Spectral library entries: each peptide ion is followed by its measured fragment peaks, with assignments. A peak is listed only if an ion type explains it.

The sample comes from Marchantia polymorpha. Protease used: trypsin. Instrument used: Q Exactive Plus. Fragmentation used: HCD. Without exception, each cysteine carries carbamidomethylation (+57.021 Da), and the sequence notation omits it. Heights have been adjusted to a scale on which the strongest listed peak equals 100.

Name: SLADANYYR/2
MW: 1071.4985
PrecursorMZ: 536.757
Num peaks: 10
136.08 12 Y immonium
173.13 100 a2+
175.12 16 y1+
186.09 10 int(AN)
187.07 4 int(AD)
201.12 37 b2+
615.29 8 y4+
686.32 25 y5+
801.35 23 y6+
872.39 62 y7+
Match confidence: almost certain, 99%

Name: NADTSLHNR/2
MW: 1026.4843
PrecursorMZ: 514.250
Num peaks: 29
110.07 10 H immonium
158.09 100 a2+
169.06 14 b2-NH3+
175.12 19 y1+
186.09 73 b2+
217.08 8 int(DT)
284.09 10 b3-NH3+
289.16 28 y2+
301.11 15 b3+
313.67 7 y5++
355.19 6 y6-H2O++
364.20 24 y6++
385.13 6 b4-NH3+
402.16 6 b4+
409.19 6 y3-NH3+
412.70 9 y7-H2O++
421.71 21 y7++
426.22 49 y3+
448.22 9 y8-H2O++
457.23 22 y8++
505.24 7 precursor-H2O++
505.74 20 precursor-NH3++
539.30 27 y4+
626.34 53 y5+
727.38 71 y6+
824.40 8 y7-H2O+
825.39 9 y7-NH3+
842.41 97 y7+
913.45 14 y8+
Match confidence: almost certain, 99%

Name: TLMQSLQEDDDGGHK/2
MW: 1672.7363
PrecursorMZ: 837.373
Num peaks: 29
101.07 21 Q immonium
104.05 33 M immonium
129.10 15 y1-H2O+
147.11 9 y1+
187.14 94 a2+
215.14 98 b2+
216.10 9 int(QS)
260.11 57 int(MQ)
346.18 19 b3+
347.14 13 int(MQS)
398.21 21 y4+
513.24 17 y5+
628.27 15 y6+
655.78 21 y12-H2O++
664.79 9 y12++
721.30 12 y13-H2O++
730.31 33 y13++
743.29 27 y7+
828.36 17 precursor-H2O++
854.32 16 y8-H2O+
872.33 43 y8+
982.38 17 y9-H2O+
983.36 37 y9-NH3+
1000.39 49 y9+
1113.48 45 y10+
1183.48 9 y11-NH3+
1200.51 100 y11+
1311.53 22 y12-NH3+
1328.55 19 y12+
Match confidence: almost certain, 99%